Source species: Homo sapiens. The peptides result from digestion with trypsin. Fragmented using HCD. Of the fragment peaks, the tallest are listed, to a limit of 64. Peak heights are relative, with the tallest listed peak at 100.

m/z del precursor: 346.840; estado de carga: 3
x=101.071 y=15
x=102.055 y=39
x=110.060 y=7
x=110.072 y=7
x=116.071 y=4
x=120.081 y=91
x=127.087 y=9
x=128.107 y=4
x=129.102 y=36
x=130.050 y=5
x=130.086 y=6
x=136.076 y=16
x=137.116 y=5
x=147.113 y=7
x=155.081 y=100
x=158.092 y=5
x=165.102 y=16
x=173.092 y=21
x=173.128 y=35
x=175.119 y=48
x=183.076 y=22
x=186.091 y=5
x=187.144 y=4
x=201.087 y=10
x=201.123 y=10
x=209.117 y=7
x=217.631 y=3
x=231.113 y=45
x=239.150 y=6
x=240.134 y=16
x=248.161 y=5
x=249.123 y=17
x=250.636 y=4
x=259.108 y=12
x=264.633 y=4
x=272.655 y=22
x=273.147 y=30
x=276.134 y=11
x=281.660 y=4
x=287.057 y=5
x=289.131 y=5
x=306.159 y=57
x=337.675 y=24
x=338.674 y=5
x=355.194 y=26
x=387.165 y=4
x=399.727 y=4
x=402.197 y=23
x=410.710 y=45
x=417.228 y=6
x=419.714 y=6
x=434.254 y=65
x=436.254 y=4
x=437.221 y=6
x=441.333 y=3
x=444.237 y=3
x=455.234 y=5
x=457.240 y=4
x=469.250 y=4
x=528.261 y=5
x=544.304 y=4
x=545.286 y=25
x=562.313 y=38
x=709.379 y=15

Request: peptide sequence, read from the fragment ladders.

Precursor (3+) at m/z 346.840: neutral mass 1037.498 Da.

Here is the y series, read from the C-terminus and starting from water plus a proton (19.018):
y1 175.119: +156.101 = R
y2 306.159: +131.040 = M
y3 434.254: +128.095 = K
y4 562.313: +128.059 = Q
y5 709.379: +147.066 = F
MH+ - last y ion: 329.13 = an unassigned stretch

Result: <gap 329.13>FQKMR, incomplete where a mass is shown.

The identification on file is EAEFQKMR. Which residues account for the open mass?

Gap 329.13 -> EAE (329.122)
Its calculated mass is 1037.496 Da, and the precursor gives 1037.498.

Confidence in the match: firm, 99%
Marked peaks: 175.119 [y1] | 306.159 [y2] | 434.254 [y3] | 217.631 [y3^2] | 562.313 [y4] | 281.660 [y4^2] | 709.379 [y5] | 355.194 [y5^2] | 419.714 [y6^2] | 455.234 [y7^2] | 201.087 [b2] | 158.092 [y1-NH3] | 289.131 [y2-NH3] | 417.228 [y3-NH3] | 209.117 [y3-NH3^2] | 544.304 [y4-H2O] | 545.286 [y4-NH3] | 273.147 [y4-NH3^2] | 410.710 [y6-H2O^2] | 183.076 [b2-H2O] | 102.055 [a1] | 173.092 [a2] | 276.134 [internal FQ] | 101.071 [Q immonium] | 120.081 [F immonium]